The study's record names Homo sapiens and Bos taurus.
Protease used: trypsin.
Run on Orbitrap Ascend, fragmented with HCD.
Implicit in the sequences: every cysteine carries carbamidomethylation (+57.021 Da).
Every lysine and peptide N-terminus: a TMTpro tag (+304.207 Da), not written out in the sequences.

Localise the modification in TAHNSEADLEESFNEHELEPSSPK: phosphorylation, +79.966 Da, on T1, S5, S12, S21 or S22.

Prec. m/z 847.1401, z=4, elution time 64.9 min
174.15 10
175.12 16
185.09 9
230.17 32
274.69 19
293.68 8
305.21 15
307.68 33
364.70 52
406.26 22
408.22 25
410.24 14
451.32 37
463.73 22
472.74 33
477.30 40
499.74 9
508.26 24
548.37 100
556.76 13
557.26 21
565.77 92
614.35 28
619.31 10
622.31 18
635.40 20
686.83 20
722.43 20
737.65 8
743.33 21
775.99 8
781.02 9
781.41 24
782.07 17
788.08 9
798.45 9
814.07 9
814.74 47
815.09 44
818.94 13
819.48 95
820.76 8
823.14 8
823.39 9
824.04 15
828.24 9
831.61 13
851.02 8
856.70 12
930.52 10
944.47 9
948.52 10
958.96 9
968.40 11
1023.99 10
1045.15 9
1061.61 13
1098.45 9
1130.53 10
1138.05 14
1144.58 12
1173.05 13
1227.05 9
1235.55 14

Judged by b5^2 at 408.22, b6^2 at 472.74 and b8^2 at 565.77, the fit is to S12 and not to S5. The signal assigned to y5^2 at 410.24, y4 at 722.43 and y5 at 819.48 is compatible with S12 and not with S21. The modification must be on S12, not on S22, to fit y3 at 635.40, y4 at 722.43 and y5 at 819.48. Modification site S12, peptide TAHNSEADLEES[Phospho]FNEHELEPSSPK.

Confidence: 99%
Annotated peaks: 185.09 int(PS) | 274.69 y2^2 | 305.21 intact tag | 307.68 b3^2 | 364.70 b4^2 | 406.26 b1 | 408.22 b5^2 | 410.24 y5^2 | 451.32 y1 | 463.73 b6-H2O^2 | 472.74 b6^2 | 477.30 b2 | 499.74 b7-NH3^2 | 508.26 b7^2 | 548.37 y2 | 556.76 b8-H2O^2 | 557.26 b8-NH3^2 | 565.77 b8^2 | 614.35 b3 | 622.31 b9^2 | 635.40 y3 | 686.83 b10^2 | 722.43 y4 | 819.48 y5 | 930.52 y6-H2O | 944.47 b6 | 948.52 y6 | 1061.61 y7 | 1098.45 b16^2 | 1130.53 b8